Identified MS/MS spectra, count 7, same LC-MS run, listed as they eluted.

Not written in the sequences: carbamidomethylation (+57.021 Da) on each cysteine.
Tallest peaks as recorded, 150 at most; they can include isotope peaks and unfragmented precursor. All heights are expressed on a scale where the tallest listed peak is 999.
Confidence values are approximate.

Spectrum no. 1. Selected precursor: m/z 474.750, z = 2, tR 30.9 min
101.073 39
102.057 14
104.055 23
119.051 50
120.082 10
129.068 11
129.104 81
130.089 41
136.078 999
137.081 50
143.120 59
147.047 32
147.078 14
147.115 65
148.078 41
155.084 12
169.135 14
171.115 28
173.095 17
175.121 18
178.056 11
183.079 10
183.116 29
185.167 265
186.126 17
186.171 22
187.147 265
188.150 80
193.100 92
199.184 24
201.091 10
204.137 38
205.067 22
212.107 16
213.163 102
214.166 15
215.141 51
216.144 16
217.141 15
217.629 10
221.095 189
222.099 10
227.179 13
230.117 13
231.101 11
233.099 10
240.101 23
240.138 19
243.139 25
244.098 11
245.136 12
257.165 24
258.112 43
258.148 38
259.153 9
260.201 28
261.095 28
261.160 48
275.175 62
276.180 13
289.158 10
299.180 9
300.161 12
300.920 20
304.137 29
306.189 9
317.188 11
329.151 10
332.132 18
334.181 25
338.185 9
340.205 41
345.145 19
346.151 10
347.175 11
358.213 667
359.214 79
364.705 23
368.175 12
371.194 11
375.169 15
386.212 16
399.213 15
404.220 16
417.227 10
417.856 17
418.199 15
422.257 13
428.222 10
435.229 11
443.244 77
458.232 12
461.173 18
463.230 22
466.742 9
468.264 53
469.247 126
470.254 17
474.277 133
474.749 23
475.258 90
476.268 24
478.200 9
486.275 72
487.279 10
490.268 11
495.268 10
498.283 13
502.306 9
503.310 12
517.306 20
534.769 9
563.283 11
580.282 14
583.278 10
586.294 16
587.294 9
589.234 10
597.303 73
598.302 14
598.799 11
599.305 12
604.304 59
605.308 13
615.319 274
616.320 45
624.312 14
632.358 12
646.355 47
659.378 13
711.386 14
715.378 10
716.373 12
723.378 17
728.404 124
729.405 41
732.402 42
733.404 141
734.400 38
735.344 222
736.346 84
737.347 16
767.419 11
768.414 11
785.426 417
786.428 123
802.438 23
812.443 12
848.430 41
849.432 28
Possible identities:
#1 YGIEQPGGK, firm
Chemical formula: C42H65N11O14
Source protein: Phosphate/phosphite/phosphonate ABC transporter substrate-binding protein (RAK27_07230, A0AAW9JT57)
Taxon: Carnobacterium maltaromaticum
Measured neutral mass: 947.485 Da
Fragment matches: imm. Y = 136.078; y4 = 358.213; y8 = 785.426; y6 = 615.319; b2 = 221.095; y5-NH3 = 469.247; y7 = 728.404; y8 isotope = 786.428; a2 = 193.100; y1-H2O = 129.104; y4 isotope = 359.214; y6-H2O = 597.303; y5 = 486.275; y1 = 147.115; int GI-CO = 143.120; int IE-CO = 215.141; imm. Y isotope = 137.081; y3 = 261.160; y6 isotope = 616.320; int EQ = 258.112; y1-NH3 = 130.089; y4-H2O = 340.205; y7 isotope = 729.405; imm. Q = 101.073; y2 = 204.137; int GI = 171.115; int IE = 243.139; b3 = 334.181; int EQ-H2O = 240.101; p 2+ = 474.749; y7 2+ = 364.705; y5-NH3 isotope = 470.254; y2-H2O = 186.126; int PGG = 212.107; int IE-CO isotope = 216.144; imm. E = 102.057; y6-H2O isotope = 598.302; int EQ-CO = 230.117; int PG = 155.084; int GIE = 300.161; y8-H2O = 767.419; int GIEQ = 428.222; y5 isotope = 487.279; b2 isotope = 222.099; a3 = 306.189

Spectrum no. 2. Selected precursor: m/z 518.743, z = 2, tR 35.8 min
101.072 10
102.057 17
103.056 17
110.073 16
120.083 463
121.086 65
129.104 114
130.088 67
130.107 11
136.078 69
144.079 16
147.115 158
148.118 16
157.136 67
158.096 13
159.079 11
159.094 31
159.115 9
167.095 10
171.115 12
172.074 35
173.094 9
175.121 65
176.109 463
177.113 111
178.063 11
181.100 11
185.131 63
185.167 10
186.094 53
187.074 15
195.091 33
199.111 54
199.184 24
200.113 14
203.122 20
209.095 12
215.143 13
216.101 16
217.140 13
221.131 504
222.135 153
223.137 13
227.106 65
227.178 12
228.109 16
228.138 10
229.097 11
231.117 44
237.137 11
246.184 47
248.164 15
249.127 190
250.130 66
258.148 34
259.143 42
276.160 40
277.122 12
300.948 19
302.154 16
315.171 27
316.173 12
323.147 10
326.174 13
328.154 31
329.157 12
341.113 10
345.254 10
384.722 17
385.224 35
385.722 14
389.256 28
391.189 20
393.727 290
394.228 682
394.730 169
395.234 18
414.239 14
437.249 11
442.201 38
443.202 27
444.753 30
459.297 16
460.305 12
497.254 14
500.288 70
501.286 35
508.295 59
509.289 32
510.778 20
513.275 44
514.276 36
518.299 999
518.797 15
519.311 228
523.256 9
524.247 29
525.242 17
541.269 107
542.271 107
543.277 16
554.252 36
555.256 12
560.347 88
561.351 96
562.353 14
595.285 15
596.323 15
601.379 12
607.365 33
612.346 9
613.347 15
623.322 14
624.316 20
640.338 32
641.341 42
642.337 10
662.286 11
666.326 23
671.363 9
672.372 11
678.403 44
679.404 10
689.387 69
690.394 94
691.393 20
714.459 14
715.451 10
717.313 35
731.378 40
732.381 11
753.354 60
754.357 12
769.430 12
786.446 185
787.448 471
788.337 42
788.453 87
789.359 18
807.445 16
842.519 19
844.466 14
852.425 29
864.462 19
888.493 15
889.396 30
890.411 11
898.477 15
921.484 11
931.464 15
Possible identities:
#1 FTAYYDEK, firm
Chemical formula: C49H65N9O16
Source protein: MerR family transcriptional regulator (RAK27_02735, A0AAW9K2M2)
Taxon: Carnobacterium maltaromaticum
Measured neutral mass: 1035.471 Da
Fragment matches: a2 = 221.131; imm. F = 120.083; b2 = 249.127; y1 = 147.115; a2 isotope = 222.135; y1-H2O = 129.104; imm. Y = 136.078; y1-NH3 = 130.088; b2 isotope = 250.130; imm. F isotope = 121.086; b2-H2O = 231.117; y6 = 788.337; y2 = 276.160; y4 = 554.252; y5 = 717.313; y2-H2O = 258.148; y7 = 889.396; y3 = 391.189; imm. E = 102.057; b3-H2O = 302.154; y1 isotope = 148.118; a2 2nd isotope = 223.137; y4 isotope = 555.256; y1-H2O isotope = 130.107
Probable co-eluting peptide: FTPETNVVK [z=2] - y2 = 246.184; y3 = 345.254; y4 = 459.297; y5 = 560.347; y6 = 689.387; y7 = 786.446

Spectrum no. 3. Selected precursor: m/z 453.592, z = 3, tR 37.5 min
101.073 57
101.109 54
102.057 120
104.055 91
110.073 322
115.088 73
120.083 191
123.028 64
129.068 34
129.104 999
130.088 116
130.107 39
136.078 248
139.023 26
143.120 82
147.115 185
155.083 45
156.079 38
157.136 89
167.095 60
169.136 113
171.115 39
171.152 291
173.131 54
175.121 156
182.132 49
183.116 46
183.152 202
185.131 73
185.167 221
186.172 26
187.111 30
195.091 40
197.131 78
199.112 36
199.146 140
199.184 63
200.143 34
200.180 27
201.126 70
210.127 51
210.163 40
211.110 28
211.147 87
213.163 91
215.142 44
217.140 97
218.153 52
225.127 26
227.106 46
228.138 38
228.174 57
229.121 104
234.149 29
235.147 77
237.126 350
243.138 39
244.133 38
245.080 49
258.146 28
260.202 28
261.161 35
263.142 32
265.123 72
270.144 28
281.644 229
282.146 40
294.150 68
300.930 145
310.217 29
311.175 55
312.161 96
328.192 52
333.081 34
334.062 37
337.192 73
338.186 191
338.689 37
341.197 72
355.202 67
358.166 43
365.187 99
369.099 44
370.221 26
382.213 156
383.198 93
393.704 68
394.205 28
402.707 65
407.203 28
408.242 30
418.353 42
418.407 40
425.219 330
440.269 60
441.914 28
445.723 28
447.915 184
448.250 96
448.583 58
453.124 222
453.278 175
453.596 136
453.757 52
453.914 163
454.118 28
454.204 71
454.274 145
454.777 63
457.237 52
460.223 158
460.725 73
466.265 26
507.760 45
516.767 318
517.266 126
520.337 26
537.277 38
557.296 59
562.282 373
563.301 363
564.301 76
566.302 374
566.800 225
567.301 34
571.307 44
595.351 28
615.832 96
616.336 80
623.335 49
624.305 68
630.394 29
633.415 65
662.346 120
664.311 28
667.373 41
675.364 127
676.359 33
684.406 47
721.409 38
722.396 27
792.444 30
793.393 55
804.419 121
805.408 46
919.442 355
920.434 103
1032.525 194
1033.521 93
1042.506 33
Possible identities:
#1 KVVLDELHSYR, firm
Chemical formula: C61H99N17O18
Source protein: DUF871 domain-containing protein (RAK27_05845, A0AAW9JRN1)
Taxon: Carnobacterium maltaromaticum
Measured neutral mass: 1357.754 Da
Fragment matches: y9 2+ = 566.302; y4 = 562.282; y7 = 919.442; y3 = 425.219; imm. H = 110.073; y8 2+ = 516.767; imm. Y = 136.078; y4 2+ = 281.644; y9 2+ isotope = 566.800; y8 = 1032.525; y2 = 338.186; p-NH3 3+ = 447.915; y7 2+ = 460.223; y1 = 175.121; p 3+ = 453.596; y5 = 675.364; y8 2+ isotope = 517.266; y6 = 804.419; imm. E = 102.057; p-NH3 3+ isotope = 448.250; y10 2+ = 615.832; y8 isotope = 1033.521; b2-NH3 = 211.147; y10 2+ isotope = 616.336; y7 2+ isotope = 460.725; y6-H2O 2+ = 393.704; y6 2+ = 402.707; y9-H2O 2+ = 557.296; p-NH3 3+ 2nd isotope = 448.583; b2 = 228.174; a1 = 101.109; int VLD = 328.192; int VLDE = 457.237; b6 = 684.406; y8-H2O 2+ = 507.760; int LDE = 358.166; b6-NH3 = 667.373; y4 2+ isotope = 282.146; b2-H2O = 210.163; y9 2+ 2nd isotope = 567.301; b3-NH3 = 310.217; y6-H2O 2+ isotope = 394.205; a2 = 200.180

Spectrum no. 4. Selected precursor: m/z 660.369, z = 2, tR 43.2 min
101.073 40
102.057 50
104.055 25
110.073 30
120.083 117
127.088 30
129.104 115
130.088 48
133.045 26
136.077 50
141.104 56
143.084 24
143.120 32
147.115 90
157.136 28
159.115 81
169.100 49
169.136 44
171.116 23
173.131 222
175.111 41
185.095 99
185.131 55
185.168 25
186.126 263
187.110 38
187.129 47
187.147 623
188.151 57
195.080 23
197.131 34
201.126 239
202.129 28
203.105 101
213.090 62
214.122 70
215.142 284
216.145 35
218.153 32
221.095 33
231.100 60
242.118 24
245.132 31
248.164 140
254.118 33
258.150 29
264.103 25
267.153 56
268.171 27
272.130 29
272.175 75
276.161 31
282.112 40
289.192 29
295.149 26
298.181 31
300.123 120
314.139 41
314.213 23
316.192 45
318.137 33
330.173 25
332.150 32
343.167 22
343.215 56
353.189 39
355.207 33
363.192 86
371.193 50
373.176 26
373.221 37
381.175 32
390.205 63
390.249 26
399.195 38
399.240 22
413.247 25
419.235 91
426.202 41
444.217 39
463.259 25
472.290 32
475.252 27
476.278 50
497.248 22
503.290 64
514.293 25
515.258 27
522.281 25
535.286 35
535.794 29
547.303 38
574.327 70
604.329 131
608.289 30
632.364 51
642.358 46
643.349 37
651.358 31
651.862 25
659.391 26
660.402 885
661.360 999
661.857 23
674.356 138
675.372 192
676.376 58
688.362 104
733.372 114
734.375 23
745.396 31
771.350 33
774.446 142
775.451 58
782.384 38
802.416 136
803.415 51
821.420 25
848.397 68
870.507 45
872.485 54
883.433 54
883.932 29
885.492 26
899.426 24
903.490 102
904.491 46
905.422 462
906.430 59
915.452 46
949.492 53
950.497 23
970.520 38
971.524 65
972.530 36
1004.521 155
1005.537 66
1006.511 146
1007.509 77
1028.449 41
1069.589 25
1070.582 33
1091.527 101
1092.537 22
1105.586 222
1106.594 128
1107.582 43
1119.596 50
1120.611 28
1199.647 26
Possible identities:
#1 TLTTEVTALNEK, firm
Chemical formula: C56H98N14O22
Source protein: NlpC/P60 family protein (RAK27_08895, A0AAW9JQM7)
Taxon: Carnobacterium maltaromaticum
Measured neutral mass: 1318.723 Da
Fragment matches: a2 = 187.147; b2 = 215.142; y10 = 1105.586; y6 = 675.372; y7 = 774.446; y10 isotope = 1106.594; y1-H2O = 129.104; y8 = 903.490; y1 = 147.115; y5 = 574.327; y4 = 503.290; y3 = 390.205; y7 isotope = 775.451; y6 isotope = 676.376; a2 isotope = 188.151; imm. E = 102.057; y1-NH3 = 130.088; y8 isotope = 904.491; b3 = 316.192; int TTE-H2O = 314.139; b2 isotope = 216.145; b2-H2O = 197.131; int TTE = 332.150; y2 = 276.161; b3-H2O = 298.181; p-H2O 2+ = 651.358; y2-H2O = 258.150; y8-H2O = 885.492; y3-NH3 = 373.176; p-H2O 2+ isotope = 651.862; int TEV = 330.173
Probable co-eluting peptide: TVIGFGAPNAGTSK [z=2] - b2 = 201.126; b3 = 314.213; y5 = 463.259; y7 = 674.356; y8 = 745.396; y9 = 802.416; y10 = 949.492; y11 = 1006.511; y12 = 1119.596

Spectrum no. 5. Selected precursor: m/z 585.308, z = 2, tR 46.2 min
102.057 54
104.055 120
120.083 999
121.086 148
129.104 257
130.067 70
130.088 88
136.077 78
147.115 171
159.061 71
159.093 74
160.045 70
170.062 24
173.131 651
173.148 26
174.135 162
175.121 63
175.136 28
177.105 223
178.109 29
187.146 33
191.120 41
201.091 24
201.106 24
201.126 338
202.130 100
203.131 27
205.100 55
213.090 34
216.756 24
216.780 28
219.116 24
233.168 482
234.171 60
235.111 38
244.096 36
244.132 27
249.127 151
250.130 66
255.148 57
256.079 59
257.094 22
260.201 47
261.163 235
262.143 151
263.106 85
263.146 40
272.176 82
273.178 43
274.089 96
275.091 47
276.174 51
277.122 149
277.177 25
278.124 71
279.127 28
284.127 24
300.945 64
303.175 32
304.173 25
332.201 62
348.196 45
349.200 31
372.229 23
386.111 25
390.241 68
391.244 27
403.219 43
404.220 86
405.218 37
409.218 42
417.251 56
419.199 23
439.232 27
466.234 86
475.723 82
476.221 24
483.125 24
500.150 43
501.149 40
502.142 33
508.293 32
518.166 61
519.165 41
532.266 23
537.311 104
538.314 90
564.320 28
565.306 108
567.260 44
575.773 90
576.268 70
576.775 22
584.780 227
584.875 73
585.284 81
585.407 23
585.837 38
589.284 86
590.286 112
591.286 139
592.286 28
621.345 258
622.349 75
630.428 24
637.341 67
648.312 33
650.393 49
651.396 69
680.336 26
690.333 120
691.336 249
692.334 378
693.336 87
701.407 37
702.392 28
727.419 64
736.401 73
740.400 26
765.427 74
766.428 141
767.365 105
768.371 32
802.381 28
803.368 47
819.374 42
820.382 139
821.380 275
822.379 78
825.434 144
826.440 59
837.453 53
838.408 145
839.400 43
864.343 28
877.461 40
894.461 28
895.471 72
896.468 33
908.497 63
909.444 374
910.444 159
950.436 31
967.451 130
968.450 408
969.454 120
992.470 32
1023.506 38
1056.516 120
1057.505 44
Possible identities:
#1 IFAASDVGFDK, good
Chemical formula: C54H80N12O17
Measured neutral mass: 1168.601 Da
Fragment matches: imm. F = 120.083; a2 = 233.168; y9 = 909.444; y8-NH3 = 821.380; y1-H2O = 129.104; b2 = 261.163; y1 = 147.115; y9 isotope = 910.444; y2 = 262.143; imm. F isotope = 121.086; y8 = 838.408; y10 = 1056.516; y5 = 565.306; y7 = 767.365; y1-NH3 = 130.088; y4 = 466.234; y8-NH3 isotope = 822.379; b3 = 332.201; a2 isotope = 234.171; y3 = 409.218; y2 isotope = 263.146; y7 isotope = 768.371; y2-H2O = 244.132; y6 = 680.336; int VGF = 304.173; int DVGF = 419.199
Probable co-eluting peptide: SLFETGEMPR [z=2] - y1 = 175.121; b2 = 201.126; y2 = 272.176; b3 = 348.196; y3 = 403.219; y4 = 532.266; y5 = 589.284; y6 = 690.333; y7 = 819.374

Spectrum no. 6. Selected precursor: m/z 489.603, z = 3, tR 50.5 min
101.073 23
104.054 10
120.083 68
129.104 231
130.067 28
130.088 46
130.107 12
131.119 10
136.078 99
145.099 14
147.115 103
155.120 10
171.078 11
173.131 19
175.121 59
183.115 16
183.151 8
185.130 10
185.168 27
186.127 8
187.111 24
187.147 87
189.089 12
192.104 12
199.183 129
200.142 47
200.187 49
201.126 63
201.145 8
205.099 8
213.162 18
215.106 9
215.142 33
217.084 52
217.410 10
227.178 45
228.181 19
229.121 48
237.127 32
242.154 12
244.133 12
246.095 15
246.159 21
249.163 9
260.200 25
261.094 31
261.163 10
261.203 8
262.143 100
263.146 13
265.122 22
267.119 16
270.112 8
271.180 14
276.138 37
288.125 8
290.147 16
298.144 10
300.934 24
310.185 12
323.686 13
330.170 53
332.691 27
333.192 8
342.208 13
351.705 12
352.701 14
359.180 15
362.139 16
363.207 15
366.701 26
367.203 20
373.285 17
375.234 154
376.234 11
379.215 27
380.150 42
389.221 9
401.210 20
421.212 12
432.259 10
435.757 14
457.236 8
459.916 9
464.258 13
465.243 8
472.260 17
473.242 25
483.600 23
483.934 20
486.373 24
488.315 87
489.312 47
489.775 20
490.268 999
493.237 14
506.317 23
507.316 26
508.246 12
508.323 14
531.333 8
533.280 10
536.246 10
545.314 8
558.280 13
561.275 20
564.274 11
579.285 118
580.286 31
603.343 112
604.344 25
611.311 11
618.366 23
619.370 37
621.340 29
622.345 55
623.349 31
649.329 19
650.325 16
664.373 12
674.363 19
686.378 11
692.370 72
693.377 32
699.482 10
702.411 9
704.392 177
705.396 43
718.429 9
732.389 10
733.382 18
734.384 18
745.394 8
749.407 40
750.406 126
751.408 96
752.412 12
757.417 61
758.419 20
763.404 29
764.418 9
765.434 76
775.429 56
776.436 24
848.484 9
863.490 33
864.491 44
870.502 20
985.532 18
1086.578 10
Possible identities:
#1 AKYTDLATDILDK, firm
Chemical formula: C65H107N15O23
Source protein: PTS transporter subunit EIIC (RAK27_12905, A0AAW9K488)
Taxon: Carnobacterium maltaromaticum
Measured neutral mass: 1465.787 Da
Fragment matches: y1-H2O = 129.104; y6 = 704.392; b5 = 579.285; y5 = 603.343; y1 = 147.115; y2 = 262.143; imm. Y = 136.078; b6 = 692.370; y7-H2O = 757.417; y7 = 775.429; int TDL = 330.170; b2 = 200.142; y1-NH3 = 130.088; y6 isotope = 705.396; int YTD = 380.150; b6 isotope = 693.377; b5 isotope = 580.286; b7 = 763.404; y7-H2O 2+ = 379.215; y5 isotope = 604.344; y7 isotope = 776.436; p-H2O 3+ = 483.600; y8-H2O = 870.502; b5-H2O = 561.275; int TDLA = 401.210; y7-H2O isotope = 758.419; p-H2O 3+ isotope = 483.934; b6-H2O = 674.363; y9-H2O = 985.532; b2-NH3 = 183.115; b5 2+ = 290.147; int YTD-H2O = 362.139; b3 = 363.207; y6 2+ = 352.701; y8-H2O 2+ = 435.757; int YTDL = 493.237; b4 = 464.258; int DIL = 342.208; y2 isotope = 263.146; y1-H2O isotope = 130.107; y2-H2O = 244.133; int KYTD = 508.246; a6 = 664.373; y6-H2O = 686.378; y10-H2O = 1086.578; int ATD = 288.125; b7-H2O = 745.394; int ATD-H2O = 270.112; b2 isotope = 201.145; int DILD = 457.236
Probable co-eluting peptide: TIFSVSGLR [z=2] - y1 = 175.121; b2 = 215.142; y4 = 432.259; y5 = 531.333; y6 = 618.366; y7 = 765.434

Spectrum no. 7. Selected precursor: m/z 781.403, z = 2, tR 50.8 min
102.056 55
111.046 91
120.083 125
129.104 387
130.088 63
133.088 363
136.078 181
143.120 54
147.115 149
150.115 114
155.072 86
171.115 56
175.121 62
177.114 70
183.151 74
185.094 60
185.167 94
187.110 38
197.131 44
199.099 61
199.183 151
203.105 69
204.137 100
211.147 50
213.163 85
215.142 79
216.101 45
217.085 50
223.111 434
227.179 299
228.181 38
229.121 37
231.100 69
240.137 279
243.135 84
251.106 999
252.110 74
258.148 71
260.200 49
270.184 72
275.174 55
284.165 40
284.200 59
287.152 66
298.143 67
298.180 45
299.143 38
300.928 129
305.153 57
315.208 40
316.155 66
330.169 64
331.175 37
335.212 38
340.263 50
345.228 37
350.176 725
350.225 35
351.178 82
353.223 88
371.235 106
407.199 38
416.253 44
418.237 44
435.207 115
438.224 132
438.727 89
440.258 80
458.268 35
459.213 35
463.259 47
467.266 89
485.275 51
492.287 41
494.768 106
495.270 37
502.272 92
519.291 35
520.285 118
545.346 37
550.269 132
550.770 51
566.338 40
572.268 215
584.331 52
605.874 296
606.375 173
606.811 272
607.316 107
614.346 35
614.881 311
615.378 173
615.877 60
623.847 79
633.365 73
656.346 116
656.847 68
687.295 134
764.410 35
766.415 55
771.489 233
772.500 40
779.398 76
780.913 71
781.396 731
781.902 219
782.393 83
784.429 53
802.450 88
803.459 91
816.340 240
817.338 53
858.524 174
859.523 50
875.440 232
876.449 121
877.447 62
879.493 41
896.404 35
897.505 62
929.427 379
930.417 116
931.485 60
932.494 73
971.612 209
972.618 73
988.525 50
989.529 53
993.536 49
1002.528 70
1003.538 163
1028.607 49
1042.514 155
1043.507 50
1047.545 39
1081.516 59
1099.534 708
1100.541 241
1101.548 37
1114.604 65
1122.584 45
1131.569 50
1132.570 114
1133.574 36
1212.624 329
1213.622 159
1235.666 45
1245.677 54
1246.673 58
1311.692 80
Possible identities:
#1 SYVLGLLEDHCAGK, good
Chemical formula: C68H108N18O22S
Source protein: asparagine synthase (glutamine-hydrolyzing) (asnB, A0AAW9JPU1)
Taxon: Carnobacterium maltaromaticum
Measured neutral mass: 1560.791 Da
Fragment matches: b2 = 251.106; p 2+ = 781.396; b3 = 350.176; y10 = 1099.534; a2 = 223.111; y1-H2O = 129.104; y8 = 929.427; y11 = 1212.624; int LL = 227.179; y11 2+ = 606.811; y10 isotope = 1100.541; y7 = 816.340; p 2+ isotope = 781.902; y5 = 572.268; imm. Y = 136.078; y11 isotope = 1213.622; y9 = 1042.514; int LL-CO = 199.183; y1 = 147.115; y6 = 687.295; y10 2+ = 550.269; b5 = 520.285; y12 2+ = 656.346; y4 = 435.207; y11 2+ isotope = 607.316; y2 = 204.137; int VL-CO = 185.167; b5-H2O = 502.272; int VL = 213.163; int LE = 243.135; b3 isotope = 351.178; y12 = 1311.692; int LE-CO = 215.142; b2 isotope = 252.110; b6 = 633.365; int VLG = 270.184; y3-NH3 = 258.148; y12 2+ isotope = 656.847; y1-NH3 = 130.088; y10-H2O = 1081.516; int LGL = 284.200; int LG = 171.115; imm. E = 102.056; y3 = 275.174; int LG-CO = 143.120; y7 isotope = 817.338; y10 2+ isotope = 550.770; b4 = 463.259; a5 = 492.287; y2-NH3 = 187.110; int LL isotope = 228.181; y10 2nd isotope = 1101.548

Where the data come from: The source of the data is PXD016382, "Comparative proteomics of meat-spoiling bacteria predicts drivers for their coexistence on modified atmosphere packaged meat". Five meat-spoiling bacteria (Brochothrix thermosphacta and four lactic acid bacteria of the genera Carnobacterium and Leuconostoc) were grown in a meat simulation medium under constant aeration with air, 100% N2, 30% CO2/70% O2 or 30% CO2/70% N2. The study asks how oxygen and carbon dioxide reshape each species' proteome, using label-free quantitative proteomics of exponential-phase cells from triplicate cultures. Conditions of this sample: material: bacterial cells; medium: meat simulation medium; time: exponential growth phase. The digest was prepared with trypsin. Instrument: Q Exactive HF-X; fragmentation: HCD.